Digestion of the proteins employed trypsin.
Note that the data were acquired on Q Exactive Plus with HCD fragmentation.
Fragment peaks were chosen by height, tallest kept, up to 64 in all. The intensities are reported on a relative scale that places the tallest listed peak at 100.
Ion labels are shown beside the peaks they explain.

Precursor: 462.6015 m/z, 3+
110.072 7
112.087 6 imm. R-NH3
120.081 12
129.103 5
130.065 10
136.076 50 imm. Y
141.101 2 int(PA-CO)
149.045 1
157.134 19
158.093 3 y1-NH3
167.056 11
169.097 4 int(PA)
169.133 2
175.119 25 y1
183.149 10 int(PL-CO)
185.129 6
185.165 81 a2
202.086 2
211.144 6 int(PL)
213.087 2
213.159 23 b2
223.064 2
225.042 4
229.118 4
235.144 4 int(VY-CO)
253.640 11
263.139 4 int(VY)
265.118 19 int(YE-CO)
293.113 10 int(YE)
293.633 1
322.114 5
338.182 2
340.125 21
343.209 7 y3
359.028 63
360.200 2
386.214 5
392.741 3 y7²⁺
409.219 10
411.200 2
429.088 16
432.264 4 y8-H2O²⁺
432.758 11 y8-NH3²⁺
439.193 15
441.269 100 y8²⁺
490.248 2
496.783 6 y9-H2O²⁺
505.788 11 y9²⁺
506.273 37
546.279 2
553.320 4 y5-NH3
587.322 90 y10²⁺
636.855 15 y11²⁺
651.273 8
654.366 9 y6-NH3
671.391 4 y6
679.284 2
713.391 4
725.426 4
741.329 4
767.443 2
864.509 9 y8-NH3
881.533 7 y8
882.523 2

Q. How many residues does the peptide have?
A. Residues: 12.

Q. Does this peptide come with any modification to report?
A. None to report.

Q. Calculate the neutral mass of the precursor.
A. 1384.783 Da = 3 × (m/z − 1.00728).

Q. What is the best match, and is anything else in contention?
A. {"LVYEPLTARPAR": "firm"}

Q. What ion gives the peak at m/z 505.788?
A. The peak at m/z 505.788 is assigned to y9²⁺, which represents the last 9 residues (EPLTARPAR), charge 2+.